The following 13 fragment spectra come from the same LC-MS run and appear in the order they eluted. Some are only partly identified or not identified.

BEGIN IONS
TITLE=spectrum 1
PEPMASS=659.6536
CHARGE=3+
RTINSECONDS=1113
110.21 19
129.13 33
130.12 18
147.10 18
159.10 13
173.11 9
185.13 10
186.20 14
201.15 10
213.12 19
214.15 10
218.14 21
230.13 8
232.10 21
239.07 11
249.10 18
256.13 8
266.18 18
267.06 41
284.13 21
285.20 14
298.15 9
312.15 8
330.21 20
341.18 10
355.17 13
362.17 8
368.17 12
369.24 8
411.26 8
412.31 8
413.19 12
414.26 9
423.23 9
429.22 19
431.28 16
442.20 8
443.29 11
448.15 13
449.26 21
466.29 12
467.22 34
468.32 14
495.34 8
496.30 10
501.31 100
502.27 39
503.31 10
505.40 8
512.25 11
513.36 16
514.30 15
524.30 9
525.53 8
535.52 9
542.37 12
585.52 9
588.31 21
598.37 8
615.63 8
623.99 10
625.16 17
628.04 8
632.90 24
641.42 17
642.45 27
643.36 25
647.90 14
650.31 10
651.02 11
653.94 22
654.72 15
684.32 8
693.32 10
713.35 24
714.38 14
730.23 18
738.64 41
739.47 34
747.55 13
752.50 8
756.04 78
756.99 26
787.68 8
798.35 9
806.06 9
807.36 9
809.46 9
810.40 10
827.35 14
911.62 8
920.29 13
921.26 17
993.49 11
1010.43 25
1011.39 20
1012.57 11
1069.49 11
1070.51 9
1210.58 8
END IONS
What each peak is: 147.10 y1 +K; 218.14 y2 +A; 501.31 y4 +PW; 713.35 y6 +PD; 827.35 y7 +N; 1069.49 y10 +GGK; 535.52 y10^2+; 756.04 y14^2+; 267.06 b2 +HQ(deam); 368.17 b3 +T; 467.22 b4 +V; 693.32 b6 +PQ(deam); 807.36 b7 +N; 632.90 b12^2+; 738.64 b14^2+ +PD; 129.13 y1-H2O; 201.15 y2-NH3; 810.40 y7-NH3; 911.62 y17-H2O^2+; 249.10 b2-H2O; 239.07 a2; 653.94 precursor-H2O^3+; 159.10 imm. W; 468.32 b4 isotope; 502.27 y4 isotope; 714.38 y6 isotope; 1070.51 y10 isotope
Ranked matches:
* HQ(deam)TVPQ(deam)NTGGKNPDPWAK - 0.70
* HQ(deam)TVPQN(deam)TGGKNPDPWAK - 0.25
The fragments leave the site open.
Observed mass: 1975.939 Da

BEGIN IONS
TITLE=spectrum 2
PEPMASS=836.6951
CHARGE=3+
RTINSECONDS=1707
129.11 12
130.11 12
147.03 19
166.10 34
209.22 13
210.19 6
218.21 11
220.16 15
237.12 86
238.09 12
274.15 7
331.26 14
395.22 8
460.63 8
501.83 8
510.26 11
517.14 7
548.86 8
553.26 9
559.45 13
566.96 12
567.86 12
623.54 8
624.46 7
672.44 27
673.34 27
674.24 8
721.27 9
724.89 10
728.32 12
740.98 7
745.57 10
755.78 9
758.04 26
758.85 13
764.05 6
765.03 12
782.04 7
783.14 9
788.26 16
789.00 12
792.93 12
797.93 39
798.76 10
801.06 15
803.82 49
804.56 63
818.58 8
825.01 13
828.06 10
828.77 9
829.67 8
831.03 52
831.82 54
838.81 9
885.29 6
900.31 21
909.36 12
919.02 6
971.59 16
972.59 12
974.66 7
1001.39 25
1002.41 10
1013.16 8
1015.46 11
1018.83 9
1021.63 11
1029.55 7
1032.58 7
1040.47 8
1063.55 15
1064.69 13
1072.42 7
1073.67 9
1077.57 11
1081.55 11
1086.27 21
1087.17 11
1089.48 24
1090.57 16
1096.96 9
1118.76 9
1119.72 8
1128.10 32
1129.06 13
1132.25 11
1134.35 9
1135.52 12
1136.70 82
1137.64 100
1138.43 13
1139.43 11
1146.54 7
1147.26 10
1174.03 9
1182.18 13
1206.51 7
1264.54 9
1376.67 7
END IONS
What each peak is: no ion series assigned
Ranked matches: unassigned
Observed mass: 2507.063 Da

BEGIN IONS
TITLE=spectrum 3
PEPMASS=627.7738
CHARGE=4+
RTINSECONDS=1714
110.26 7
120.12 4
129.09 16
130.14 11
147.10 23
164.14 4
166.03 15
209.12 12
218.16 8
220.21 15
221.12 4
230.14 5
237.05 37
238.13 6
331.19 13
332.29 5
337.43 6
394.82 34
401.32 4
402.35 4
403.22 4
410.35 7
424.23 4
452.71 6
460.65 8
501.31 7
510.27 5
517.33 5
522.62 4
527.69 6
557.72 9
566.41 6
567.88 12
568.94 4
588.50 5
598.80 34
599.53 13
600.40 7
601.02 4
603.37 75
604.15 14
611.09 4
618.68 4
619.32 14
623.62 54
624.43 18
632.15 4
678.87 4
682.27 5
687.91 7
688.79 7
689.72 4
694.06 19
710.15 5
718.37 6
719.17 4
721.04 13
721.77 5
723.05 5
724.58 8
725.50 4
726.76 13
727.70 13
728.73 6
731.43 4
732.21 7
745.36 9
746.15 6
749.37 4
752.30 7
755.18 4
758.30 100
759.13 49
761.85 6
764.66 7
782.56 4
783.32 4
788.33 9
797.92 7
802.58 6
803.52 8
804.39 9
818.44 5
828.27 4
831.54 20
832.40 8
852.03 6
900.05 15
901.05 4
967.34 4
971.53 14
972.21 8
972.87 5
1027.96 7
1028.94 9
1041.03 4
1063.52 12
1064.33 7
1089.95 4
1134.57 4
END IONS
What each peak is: 603.37 y6; 752.30 y15^2+; 726.76 y21^3+; 331.19 b3 +SKD; 166.03 b3^2+; 718.37 b6 +ETR(cit)
Ranked matches:
* SKDETR(cit)VSTNGSDDPEDAGAGENR - 0.35
* SKDETRVSTN(deam)GSDDPEDAGAGENR - 0.25
The fragments leave the site open.
Observed mass: 2507.066 Da

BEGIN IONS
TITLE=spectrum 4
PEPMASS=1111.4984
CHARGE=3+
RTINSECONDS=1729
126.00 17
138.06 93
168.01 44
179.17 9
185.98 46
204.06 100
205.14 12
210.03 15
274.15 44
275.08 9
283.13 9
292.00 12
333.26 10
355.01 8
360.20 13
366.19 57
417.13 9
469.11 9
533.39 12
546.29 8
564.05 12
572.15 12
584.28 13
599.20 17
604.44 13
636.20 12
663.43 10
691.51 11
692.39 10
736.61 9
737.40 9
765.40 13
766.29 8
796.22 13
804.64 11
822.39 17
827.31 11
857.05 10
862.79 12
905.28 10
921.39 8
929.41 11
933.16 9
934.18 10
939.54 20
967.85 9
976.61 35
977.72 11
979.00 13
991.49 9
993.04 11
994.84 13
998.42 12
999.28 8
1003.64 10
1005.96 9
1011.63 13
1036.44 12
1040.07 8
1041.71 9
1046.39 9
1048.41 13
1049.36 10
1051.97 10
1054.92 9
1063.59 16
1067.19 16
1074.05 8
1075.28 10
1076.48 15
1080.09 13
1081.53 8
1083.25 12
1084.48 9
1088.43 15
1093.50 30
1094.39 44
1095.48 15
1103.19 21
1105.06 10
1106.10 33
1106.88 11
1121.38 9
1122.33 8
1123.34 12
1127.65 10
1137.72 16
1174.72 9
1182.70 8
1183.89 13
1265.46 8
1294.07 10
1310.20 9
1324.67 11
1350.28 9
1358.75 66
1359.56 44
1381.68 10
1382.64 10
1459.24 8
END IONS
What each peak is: 333.26 y3 +GEK; 533.39 y5 +SL; 604.44 y6 +A; 822.39 y8 +SM; 921.39 y9 +V; 976.61 y18^2+; 1137.72 y21^2+ +KGH; 1310.20 y24^2+ +SEE; 1358.75 y25^2+ +P; 360.20 b4; 417.13 b5 +G; 1381.68 b14; 1041.71 b20^2+; 1106.10 b21^2+ +E; 599.20 b7-H2O; 1382.64 b14 isotope
Ranked matches:
* SSQGGSLPSEEKGHPQ(deam)EESEESNVSMASLGEK - 0.60
* SSQGGSLPSEEKGHPQEESEESN(deam)VSMASLGEK - 0.20
The fragments leave the site open.
Observed mass: 3331.473 Da

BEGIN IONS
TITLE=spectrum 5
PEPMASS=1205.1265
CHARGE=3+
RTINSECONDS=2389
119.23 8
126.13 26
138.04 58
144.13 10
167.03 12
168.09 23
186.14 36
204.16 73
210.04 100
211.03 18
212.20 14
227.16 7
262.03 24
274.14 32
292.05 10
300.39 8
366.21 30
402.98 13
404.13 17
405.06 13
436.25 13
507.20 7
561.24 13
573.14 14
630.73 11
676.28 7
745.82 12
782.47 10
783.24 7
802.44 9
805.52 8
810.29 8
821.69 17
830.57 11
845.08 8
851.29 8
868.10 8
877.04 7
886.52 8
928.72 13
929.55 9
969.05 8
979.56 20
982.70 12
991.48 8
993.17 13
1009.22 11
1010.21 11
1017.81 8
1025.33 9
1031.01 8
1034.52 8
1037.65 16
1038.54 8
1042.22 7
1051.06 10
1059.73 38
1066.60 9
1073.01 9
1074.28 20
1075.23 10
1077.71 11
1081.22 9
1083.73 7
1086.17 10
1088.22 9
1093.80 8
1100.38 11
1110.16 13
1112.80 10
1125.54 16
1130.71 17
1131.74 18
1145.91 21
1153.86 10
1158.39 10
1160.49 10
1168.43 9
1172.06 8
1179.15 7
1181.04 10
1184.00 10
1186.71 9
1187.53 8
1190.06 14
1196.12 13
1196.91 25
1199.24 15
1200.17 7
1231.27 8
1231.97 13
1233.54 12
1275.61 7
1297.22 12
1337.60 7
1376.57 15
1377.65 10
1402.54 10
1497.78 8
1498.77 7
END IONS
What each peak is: 436.25 y4; 573.14 y5 +H; 851.29 y7 +N(deam)Y; 1009.22 y15^2+; 1074.28 y16^2+ +E; 1231.97 y19^2+ +TTN; 1376.57 y21^2+ +C(cam)E; 262.03 b2 +TC(cam); 1059.73 b24^3+
Ranked matches:
* TC(cam)QDINEC(cam)ETTNEC(cam)REDEMC(cam)WN(deam)YHGGFR with an M+1 precursor - 0.70
Observed mass: 3612.358 Da (M+1 peak)

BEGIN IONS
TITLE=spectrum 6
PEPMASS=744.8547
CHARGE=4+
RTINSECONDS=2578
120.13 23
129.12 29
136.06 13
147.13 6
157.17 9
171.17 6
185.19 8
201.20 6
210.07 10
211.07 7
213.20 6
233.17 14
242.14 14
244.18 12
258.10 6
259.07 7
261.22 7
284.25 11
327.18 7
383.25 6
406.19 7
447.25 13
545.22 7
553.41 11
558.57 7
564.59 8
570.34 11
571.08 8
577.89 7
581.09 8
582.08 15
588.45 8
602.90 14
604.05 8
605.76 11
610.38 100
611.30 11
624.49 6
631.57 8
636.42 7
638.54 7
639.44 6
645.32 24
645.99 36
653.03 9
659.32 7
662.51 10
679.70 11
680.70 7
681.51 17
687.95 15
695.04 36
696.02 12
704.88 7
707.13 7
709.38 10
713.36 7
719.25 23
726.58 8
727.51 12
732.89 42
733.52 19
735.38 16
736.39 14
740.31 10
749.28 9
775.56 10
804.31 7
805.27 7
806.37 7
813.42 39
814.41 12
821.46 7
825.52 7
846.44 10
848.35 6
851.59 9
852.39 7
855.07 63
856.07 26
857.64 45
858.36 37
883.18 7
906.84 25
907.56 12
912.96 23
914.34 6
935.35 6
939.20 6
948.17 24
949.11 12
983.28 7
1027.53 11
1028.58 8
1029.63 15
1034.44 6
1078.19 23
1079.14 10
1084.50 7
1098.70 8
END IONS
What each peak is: 147.13 y1 +K; 284.25 y2 +H; 383.25 y3 +V; 907.56 y9; 749.28 y14^2+; 806.37 y15^2+ +N(deam); 855.07 y16^2+ +P; 948.17 y18^2+ +AD; 1029.63 y19^2+ +Y; 1078.19 y20^2+ +P; 719.25 y20^3+; 261.22 b2 +FL; 636.42 b6; 735.38 b7 +V; 129.12 y1-H2O; 804.31 b8-H2O; 1098.70 b21-H2O^2+; 233.17 a2; 120.13 imm. F; 136.06 imm. Y
Ranked matches:
* FLC(cam)TGGVSPYADPN(deam)TC(cam)RGDSGGPLIVHK - 0.50
* FLC(cam)TGGVSPYADPNTC(cam)R(cit)GDSGGPLIVHK - 0.25
The fragments leave the site open.
Observed mass: 2975.390 Da

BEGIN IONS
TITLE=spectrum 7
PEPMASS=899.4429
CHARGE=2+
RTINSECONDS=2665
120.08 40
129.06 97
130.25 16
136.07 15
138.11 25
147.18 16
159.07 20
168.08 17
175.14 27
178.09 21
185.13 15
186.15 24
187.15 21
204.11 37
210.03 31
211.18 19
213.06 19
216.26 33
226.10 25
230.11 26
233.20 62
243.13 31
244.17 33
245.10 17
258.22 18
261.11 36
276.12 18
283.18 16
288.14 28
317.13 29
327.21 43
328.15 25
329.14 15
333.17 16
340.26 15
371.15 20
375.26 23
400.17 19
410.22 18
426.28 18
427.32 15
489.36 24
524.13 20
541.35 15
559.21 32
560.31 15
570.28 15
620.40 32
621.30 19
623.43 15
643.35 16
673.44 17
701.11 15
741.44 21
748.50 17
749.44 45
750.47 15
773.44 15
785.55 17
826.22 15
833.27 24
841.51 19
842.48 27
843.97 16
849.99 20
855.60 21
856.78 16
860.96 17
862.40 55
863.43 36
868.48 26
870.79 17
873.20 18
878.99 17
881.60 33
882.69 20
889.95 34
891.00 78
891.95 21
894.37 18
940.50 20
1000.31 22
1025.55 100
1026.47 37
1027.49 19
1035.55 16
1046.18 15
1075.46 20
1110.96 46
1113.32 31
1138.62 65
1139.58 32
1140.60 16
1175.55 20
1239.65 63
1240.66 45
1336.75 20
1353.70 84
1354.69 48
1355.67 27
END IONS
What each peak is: 175.14 y1 +R; 288.14 y2 +L; 375.26 y3 +S; 489.36 y4 +N; 620.40 y5 +M; 749.44 y6 +Q(deam); 862.40 y7 +L; 1025.55 y8 +Y; 1138.62 y9 +L; 1239.65 y10 +T; 1353.70 y11 +N; 741.44 y12^2+ +K; 230.11 b2 +DN; 317.13 b3 +S; 559.21 b5 +KN; 773.44 b7 +TL; 213.06 b2-NH3; 541.35 b5-H2O; 643.35 b6-NH3; 889.95 precursor-H2O^2+; 136.07 imm. Y; 560.31 b5 isotope; 750.47 y6 isotope; 863.43 y7 isotope; 1026.47 y8 isotope; 1139.58 y9 isotope; 1240.66 y10 isotope; 1354.69 y11 isotope
Ranked matches:
* DNSKNTLYLQ(deam)MNSLR - 0.85
* DNSKNTLYLQMN(deam)SLR - 0.10
The fragments leave the site open.
Modifications: deamidation on Q10; Intensity explained: 37%; Observed mass: 1796.871 Da

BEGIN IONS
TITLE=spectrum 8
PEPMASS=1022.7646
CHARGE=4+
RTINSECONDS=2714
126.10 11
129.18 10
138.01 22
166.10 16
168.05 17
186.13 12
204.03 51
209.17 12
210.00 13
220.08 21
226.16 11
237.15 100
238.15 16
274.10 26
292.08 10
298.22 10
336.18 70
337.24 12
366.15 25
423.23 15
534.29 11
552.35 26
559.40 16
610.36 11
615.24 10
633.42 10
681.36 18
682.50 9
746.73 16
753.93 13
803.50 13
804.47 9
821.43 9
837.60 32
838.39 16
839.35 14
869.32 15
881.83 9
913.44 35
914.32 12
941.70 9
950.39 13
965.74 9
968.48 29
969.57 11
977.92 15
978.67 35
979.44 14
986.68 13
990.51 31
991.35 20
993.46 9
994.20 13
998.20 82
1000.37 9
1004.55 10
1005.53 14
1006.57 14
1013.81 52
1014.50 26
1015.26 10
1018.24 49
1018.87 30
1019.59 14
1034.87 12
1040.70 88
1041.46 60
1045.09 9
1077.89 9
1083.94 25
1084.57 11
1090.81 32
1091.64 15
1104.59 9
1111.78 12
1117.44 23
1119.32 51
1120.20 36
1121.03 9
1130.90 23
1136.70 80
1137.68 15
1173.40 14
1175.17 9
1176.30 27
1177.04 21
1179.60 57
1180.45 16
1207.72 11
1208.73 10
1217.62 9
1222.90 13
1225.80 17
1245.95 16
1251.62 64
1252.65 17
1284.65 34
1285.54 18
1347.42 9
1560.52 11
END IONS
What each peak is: 1104.59 y10; 610.36 y11^2+ +D; 753.93 y14^2+ +GTE; 978.67 y19^2+; 1090.81 y21^2+ +PK; 1119.32 y22^2+ +G; 1176.30 y23^2+ +L; 1225.80 y24^2+ +V; 941.70 y27^3+ +MLQ; 1560.52 y30^2+ +PEA; 1040.70 y30^3+; 1117.44 y32^3+ +TE; 1136.70 y33^3+ +G; 1179.60 y34^3+ +E; 1251.62 y36^3+ +SE; 1284.65 y37^3+ +V; 237.15 b2 +VH; 336.18 b3 +V; 423.23 b4 +S; 552.35 b5 +E; 681.36 b6 +E; 968.48 b9 +GTE; 633.42 b12^2+ +PEA; 837.60 b24^3+; 129.18 y1-H2O; 534.29 b5-H2O; 821.43 b8-H2O; 950.39 b9-H2O; 209.17 a2; 1018.24 precursor-H2O^4+; 682.50 b6 isotope; 969.57 b9 isotope
Ranked matches:
* VHVSEEGTEPEAMLQVLGPKPALPAGTEDTAKEDAAN(deam)RK with an M+1 precursor - 0.65
* VHVSEEGTEPEAMLQ(deam)VLGPKPALPAGTEDTAKEDAANRK with an M+1 precursor - 0.20
Observed mass: 4087.029 Da (M+1 peak)

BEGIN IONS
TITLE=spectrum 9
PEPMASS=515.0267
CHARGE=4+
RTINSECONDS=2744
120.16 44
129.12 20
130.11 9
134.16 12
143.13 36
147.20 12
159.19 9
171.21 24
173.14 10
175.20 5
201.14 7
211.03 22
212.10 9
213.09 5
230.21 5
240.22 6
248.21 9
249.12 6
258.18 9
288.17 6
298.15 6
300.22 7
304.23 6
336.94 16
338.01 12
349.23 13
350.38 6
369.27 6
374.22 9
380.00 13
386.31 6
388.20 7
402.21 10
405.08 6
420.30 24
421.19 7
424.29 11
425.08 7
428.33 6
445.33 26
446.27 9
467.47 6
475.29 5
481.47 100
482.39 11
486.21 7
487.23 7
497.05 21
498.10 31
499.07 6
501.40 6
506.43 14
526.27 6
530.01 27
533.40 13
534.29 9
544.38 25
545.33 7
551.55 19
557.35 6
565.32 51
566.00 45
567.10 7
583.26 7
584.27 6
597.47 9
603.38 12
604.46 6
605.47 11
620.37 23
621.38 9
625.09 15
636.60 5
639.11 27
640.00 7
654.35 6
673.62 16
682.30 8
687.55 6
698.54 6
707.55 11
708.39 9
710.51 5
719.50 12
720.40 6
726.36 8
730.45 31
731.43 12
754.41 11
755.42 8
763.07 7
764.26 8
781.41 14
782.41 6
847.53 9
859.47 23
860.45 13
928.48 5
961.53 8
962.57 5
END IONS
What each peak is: 147.20 y1 +K; 248.21 y2 +T; 349.23 y3 +T; 420.30 y4 +A; 533.40 y5 +L; 620.37 y6 +S; 597.47 b5; 710.51 b6 +L; 847.53 b7 +H; 424.29 b7^2+; 566.00 b10^2+ +N(deam)PA; 719.50 b12^2+ +FC(cam); 763.07 b13^2+ +S; 230.21 y2-H2O; 402.21 y4-H2O; 603.38 y6-NH3; 120.16 imm. F; 421.19 y4 isotope; 604.46 y6-NH3 isotope; 621.38 y6 isotope
Ranked matches:
* VRVELLHN(deam)PAFC(cam)SLATTK - 0.35
Observed mass: 2056.078 Da

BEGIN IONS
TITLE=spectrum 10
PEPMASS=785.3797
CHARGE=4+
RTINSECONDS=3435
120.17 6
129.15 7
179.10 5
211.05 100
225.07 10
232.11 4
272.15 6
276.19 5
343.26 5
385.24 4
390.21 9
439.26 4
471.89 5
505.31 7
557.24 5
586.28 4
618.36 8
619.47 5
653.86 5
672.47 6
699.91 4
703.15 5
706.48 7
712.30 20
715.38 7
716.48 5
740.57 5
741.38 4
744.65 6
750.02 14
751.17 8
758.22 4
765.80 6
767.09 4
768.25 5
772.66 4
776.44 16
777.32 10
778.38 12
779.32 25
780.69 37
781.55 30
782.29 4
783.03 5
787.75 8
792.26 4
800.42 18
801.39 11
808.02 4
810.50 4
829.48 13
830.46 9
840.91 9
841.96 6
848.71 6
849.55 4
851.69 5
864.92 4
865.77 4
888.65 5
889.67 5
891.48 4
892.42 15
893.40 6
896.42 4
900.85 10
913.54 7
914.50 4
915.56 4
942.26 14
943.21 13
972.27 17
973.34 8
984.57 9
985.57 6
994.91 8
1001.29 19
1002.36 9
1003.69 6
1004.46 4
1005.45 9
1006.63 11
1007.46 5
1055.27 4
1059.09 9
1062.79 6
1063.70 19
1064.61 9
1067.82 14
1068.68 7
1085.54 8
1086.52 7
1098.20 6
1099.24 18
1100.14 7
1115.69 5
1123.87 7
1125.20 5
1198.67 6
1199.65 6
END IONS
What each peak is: 276.19 y2 +TR; 390.21 y3 +N; 505.31 y4 +D; 618.36 y5 +L; 778.38 y6 +C(cam); 891.48 y7 +L; 225.07 b2 +HS; 439.26 b4 +TI; 586.28 b5 +F; 715.38 b6 +E; 829.48 b7 +N; 1067.82 b18^2+; 750.02 b19^3+ +L; 211.05 b4-H2O^2+; 712.30 b13-H2O^2+ or b18^3+; 942.26 y15^2+ or b8; 780.69 precursor-H2O^4+; 120.17 imm. F
Ranked matches:
* HSTIFENLANKADRDQ(deam)YELLC(cam)LDNTR with an M+1 precursor - 0.55
* HSTIFENLANKADRDQYELLC(cam)LDN(deam)TR with an M+1 precursor - 0.10
* HSTIFENLAN(deam)KADRDQ(deam)YELLC(cam)LDNTR - 0.10
Observed mass: 3137.490 Da (M+1 peak)

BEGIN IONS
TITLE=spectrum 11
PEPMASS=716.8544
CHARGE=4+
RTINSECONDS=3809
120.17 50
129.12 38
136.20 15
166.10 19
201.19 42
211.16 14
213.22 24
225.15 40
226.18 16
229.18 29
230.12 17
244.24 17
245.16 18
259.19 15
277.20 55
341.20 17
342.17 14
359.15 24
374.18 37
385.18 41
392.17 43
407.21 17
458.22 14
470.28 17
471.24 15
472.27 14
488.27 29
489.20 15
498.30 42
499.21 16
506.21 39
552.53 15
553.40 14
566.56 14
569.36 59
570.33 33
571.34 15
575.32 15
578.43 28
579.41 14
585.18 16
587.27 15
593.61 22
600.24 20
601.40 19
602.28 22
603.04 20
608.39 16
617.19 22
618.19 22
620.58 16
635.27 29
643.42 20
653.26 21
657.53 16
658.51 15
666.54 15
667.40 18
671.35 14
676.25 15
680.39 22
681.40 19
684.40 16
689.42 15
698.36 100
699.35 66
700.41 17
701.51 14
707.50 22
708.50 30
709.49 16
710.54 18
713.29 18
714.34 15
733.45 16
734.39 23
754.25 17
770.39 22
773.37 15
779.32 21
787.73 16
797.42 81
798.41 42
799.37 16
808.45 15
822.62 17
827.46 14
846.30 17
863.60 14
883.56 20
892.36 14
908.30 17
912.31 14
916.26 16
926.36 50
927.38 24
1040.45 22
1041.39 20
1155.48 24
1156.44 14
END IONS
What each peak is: no ion series assigned
Ranked matches: unassigned
Observed mass: 2863.388 Da

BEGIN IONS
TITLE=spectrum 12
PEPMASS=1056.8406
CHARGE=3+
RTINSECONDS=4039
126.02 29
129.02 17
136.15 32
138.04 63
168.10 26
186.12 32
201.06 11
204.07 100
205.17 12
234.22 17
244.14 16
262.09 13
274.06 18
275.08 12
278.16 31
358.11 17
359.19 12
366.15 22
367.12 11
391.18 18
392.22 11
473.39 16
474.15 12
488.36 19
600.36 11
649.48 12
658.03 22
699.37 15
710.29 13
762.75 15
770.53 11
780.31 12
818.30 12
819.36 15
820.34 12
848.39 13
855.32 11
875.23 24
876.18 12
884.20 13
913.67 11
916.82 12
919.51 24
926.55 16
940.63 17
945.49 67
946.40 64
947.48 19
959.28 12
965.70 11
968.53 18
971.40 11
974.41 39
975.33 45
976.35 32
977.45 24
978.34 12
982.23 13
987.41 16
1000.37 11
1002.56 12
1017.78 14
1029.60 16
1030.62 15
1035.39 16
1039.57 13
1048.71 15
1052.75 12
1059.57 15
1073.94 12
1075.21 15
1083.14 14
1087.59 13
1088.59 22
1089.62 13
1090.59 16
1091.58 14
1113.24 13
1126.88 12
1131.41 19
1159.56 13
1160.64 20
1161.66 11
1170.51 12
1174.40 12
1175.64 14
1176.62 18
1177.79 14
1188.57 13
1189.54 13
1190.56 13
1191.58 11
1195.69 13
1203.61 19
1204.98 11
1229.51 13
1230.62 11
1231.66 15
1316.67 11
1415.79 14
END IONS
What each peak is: 204.07 y2 +GK; 138.04 y3^2+ +A; 848.39 y8; 945.49 y9 +P; 1159.56 y11 +TL; 1113.24 y21^2+; 262.09 b2 +NF; 1229.51 b12; 186.12 y2-H2O; 244.14 b2-H2O; 234.22 a2; 136.15 imm. Y; 1230.62 b12 isotope
Ranked matches:
* NFPPSQDASGDLYTTSSQLTLPATQC(cam)LAGK - 0.45
Observed mass: 3167.500 Da

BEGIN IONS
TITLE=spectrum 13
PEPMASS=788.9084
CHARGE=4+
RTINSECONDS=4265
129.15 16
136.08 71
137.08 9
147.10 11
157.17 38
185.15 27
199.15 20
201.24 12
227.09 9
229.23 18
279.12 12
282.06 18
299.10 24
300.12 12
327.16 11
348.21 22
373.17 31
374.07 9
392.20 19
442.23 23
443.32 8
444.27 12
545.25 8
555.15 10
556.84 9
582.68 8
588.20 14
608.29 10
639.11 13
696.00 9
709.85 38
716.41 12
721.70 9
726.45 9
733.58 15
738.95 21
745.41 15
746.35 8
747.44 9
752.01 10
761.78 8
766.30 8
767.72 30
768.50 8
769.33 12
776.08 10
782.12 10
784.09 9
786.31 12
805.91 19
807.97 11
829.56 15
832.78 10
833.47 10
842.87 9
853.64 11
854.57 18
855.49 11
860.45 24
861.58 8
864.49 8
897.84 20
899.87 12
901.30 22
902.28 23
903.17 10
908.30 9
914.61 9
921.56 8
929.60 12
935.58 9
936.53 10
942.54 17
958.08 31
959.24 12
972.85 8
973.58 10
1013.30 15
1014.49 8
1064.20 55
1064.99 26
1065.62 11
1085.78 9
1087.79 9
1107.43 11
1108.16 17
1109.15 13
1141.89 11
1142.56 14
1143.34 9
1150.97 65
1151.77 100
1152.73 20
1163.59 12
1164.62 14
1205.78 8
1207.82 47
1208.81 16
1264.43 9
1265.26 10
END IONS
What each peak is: 147.10 y1 +K; 373.17 y3 +PQ(deam); 444.27 y4 +A; 545.25 y5 +T; 745.41 y7 +TV; 860.45 y8 +D; 973.58 y9 +L; 958.08 y17^2+; 1064.20 y19^2+ +PD; 709.85 y19^3+; 1150.97 y21^2+ +SS; 767.72 y21^3+; 1207.82 y22^2+ +I; 1264.43 y23^2+ +L; 185.15 b2 +AL; 348.21 b3 +Y; 129.15 y1-H2O; 761.78 y21-H2O^3+; 921.56 b8-H2O; 157.17 a2; 136.08 imm. Y; 374.07 y3 isotope; 746.35 y7 isotope; 861.58 y8 isotope
Ranked matches:
* ALYYDLISSPDIHGTYKELLDTVTAPQ(deam)K - 0.98
Modifications: deamidation on Q27; Intensity explained: 36%; Observed mass: 3151.604 Da

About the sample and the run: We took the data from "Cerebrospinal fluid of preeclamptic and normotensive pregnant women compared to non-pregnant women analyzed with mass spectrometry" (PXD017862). This sample is of Homo sapiens origin. The study asks whether pregnancy-related proteins in cerebrospinal fluid are associated with preeclampsia. CSF collected at spinal anesthesia from preeclamptic women, normotensive pregnant women and non-pregnant women was compared by label-free proteomics. Sample details: material: cerebrospinal fluid; clinical group: non-pregnant. Peptides were generated by digestion with trypsin. How were the spectra acquired? On Orbitrap Fusion Lumos, using HCD. Fragment m/z values are accurate only to about 0.5.